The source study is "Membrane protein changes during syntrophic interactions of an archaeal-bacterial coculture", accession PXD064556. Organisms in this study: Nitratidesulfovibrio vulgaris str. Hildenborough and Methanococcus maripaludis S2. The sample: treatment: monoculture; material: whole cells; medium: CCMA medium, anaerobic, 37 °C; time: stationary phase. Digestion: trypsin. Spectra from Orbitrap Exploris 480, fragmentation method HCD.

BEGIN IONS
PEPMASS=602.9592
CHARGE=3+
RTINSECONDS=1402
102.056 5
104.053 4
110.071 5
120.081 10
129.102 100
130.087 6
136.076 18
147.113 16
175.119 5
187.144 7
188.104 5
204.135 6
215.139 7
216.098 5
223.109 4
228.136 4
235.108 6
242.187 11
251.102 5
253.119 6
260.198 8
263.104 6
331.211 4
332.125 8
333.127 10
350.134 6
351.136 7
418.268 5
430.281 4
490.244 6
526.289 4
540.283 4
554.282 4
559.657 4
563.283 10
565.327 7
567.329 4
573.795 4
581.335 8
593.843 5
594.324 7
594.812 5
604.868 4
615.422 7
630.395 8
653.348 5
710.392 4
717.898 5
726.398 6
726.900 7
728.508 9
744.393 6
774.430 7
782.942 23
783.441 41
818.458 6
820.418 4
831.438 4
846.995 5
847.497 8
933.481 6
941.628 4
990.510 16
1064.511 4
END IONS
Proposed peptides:
1) LKDFENNDSYYTIGK [99%]
PTMs: none
Elemental formula: C81H119N19O28
Calculated mass: 1805.8472 Da
Precursor mass error: +4.7 ppm
Explained intensity: 35%
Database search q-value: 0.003
Measured neutral mass: 1805.856 Da
Marked peaks: {"102.056": "immonium E", "120.081": "immonium F", "129.102": "y1-H2O", "130.087": "y1-NH3", "136.076": "immonium Y", "147.113": "y1", "204.135": "y2", "242.187": "b2", "418.268": "y4", "581.335": "y5", "744.393": "y6", "831.438": "y7"}